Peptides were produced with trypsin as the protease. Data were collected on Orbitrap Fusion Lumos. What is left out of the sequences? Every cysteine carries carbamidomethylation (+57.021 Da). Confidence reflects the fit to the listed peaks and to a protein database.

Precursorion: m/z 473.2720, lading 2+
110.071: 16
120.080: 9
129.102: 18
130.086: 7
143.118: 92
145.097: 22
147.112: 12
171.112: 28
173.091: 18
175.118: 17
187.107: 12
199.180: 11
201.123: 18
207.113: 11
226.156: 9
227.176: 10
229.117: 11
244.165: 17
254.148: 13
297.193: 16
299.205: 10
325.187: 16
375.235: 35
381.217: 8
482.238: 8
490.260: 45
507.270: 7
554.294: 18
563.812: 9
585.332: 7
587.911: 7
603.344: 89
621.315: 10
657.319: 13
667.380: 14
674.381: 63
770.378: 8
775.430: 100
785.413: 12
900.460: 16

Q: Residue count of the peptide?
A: It contains 9 residues.

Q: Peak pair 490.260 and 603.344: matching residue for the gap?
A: Between the peaks lies a gap of 113.084, matching leucine or isoleucine (L/I), for which the residue mass is 113.084.

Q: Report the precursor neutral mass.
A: Neutral mass = 2 × (m/z − 1.00728) = 944.529 Da.

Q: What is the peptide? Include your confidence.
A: GLTALDTVR
Match confidence: 99%

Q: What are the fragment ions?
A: y7 at 775.430 | a2 at 143.118 | y5 at 603.344 | y6 at 674.381 | y4 at 490.260 | y3 at 375.235 | b2 at 171.112 | internal-TA-CO at 145.097 | internal-TA at 173.091 | internal-TV at 201.123 | y1 at 175.118 | a3 at 244.165 | b4-H2O at 325.187 | b3-H2O at 254.148 | internal-LD at 229.117 | y5-H2O at 585.332

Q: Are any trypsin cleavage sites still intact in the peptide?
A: No missed sites.

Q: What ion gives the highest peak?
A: m/z 775.430 is identified as y7, representing the last 7 residues (TALDTVR), charge 1+.